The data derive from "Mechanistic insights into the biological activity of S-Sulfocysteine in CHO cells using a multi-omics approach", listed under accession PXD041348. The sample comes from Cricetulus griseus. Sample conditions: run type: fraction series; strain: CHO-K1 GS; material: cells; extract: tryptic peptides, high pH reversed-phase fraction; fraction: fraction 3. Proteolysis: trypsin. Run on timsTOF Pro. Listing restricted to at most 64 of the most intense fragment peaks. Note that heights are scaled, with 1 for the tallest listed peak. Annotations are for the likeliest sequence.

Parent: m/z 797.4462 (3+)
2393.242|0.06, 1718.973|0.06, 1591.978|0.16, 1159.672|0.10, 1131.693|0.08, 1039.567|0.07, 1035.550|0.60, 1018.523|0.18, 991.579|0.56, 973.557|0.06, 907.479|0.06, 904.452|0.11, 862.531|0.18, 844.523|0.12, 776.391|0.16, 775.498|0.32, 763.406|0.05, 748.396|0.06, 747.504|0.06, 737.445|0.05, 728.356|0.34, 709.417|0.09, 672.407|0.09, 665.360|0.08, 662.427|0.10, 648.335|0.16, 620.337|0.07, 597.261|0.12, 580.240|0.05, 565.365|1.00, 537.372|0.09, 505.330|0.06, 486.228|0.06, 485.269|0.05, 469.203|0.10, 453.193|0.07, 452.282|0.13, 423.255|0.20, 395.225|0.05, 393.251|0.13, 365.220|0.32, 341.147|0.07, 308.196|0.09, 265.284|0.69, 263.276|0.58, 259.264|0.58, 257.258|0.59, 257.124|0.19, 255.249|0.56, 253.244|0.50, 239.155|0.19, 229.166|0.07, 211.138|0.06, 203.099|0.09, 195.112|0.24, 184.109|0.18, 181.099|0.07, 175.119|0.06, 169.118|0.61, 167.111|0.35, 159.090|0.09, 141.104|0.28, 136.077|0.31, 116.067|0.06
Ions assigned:
- 728.356: y6
- 1035.550: y9 +PPI
- 452.282: b1 +(tmtpro)-F
- 565.365: b2 +I
- 662.427: b3 +P
- 775.498: b4 +L
- 862.531: b5 +S
- 991.579: b6 +E
- 1159.672: b8 +PA
- 1018.523: y9-NH3
- 844.523: b5-H2O
- 973.557: b6-H2O
- 537.372: a2
- 747.504: a4
- 308.196: int(PPI)
- 341.147: int(PNE)
- 365.220: int(PAPV)
- 469.203: int(PNEQ)
- 597.261: int(PNEQQ)
- 648.335: int(PPIPNE)
Interpretation: (tmtpro)-FIPLSEPAPVPPIPNEQQL
Certainty: 99%
Precursor error: -2.1 ppm
Matched intensity: 36%
Bond coverage: 9 of 18
Source protein: COP9 signalosome complex subunit 8 (Cops8, G3IHZ2)
Protein positions: 179-197
Termini: one end was not made by the enzyme